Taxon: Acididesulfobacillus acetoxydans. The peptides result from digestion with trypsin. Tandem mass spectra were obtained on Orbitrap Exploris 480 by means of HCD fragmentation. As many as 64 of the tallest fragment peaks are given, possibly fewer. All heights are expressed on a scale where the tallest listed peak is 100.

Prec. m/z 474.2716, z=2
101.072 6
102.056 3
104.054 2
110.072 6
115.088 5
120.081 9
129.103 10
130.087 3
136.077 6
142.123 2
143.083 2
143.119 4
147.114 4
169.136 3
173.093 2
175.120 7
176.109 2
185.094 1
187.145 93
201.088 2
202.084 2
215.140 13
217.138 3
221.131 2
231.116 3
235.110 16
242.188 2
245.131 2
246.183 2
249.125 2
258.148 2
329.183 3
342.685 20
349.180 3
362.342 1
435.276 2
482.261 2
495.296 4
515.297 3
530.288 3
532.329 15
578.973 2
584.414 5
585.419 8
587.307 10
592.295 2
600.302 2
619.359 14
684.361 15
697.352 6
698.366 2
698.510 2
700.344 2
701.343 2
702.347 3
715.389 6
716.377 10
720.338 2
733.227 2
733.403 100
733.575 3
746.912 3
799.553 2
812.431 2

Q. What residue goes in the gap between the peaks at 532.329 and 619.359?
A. The spacing of 87.030 matches serine (S), whose residue mass is 87.032.

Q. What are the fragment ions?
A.
y1	175.12
y3	435.28
y4	532.33
y5	619.36
y6	733.40
b2	215.14
b3	329.18
y4-NH3	515.30
y6-H2O	715.39
y6-NH3	716.38
a2	187.15
internal SP	185.09
internal NS	202.08
internal PF	245.13
imm. F	120.08

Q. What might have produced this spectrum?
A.
1. TINSPFLR, probability 0.99

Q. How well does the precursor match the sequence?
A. We calculate m/z 474.2691, so the error is +5.3 ppm.